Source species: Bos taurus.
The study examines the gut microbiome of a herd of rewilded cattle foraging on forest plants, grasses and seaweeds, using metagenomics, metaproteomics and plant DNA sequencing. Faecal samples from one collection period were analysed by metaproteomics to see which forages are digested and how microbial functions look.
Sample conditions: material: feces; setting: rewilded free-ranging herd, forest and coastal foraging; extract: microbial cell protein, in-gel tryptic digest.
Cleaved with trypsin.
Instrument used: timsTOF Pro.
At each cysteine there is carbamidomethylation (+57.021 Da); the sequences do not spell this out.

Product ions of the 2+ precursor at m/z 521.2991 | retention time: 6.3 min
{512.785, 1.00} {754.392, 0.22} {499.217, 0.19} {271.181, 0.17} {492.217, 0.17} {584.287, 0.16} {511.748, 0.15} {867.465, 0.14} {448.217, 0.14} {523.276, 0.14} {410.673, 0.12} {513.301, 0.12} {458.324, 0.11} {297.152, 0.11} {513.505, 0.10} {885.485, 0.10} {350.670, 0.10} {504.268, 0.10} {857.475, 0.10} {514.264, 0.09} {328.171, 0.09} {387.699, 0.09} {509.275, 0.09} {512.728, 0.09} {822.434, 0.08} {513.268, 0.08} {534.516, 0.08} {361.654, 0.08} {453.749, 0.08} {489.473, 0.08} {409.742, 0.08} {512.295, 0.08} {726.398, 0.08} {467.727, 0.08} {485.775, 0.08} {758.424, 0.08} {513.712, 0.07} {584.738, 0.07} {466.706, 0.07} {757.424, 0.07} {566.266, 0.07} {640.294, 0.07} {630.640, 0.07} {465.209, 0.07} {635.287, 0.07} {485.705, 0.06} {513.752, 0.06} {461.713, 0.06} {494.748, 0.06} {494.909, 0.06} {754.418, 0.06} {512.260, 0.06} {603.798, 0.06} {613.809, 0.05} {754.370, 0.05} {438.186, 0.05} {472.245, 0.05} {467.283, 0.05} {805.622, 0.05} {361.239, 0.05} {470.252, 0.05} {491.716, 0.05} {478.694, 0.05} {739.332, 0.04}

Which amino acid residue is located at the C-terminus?
Residue: arginine (R).

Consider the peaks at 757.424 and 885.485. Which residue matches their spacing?
Observed 128.061, residue mass 128.059, matched to glutamine (Q).

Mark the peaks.
757.424: y7
885.485: y8
470.252: b4
584.287: b5
328.171: b6²⁺
754.392: b7
867.465: b8
271.181: y2-NH3
726.398: a7
512.295: parent-H2O²⁺
512.785: parent-NH3²⁺

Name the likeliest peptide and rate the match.
RQGQNAVIR (confidence 0.99)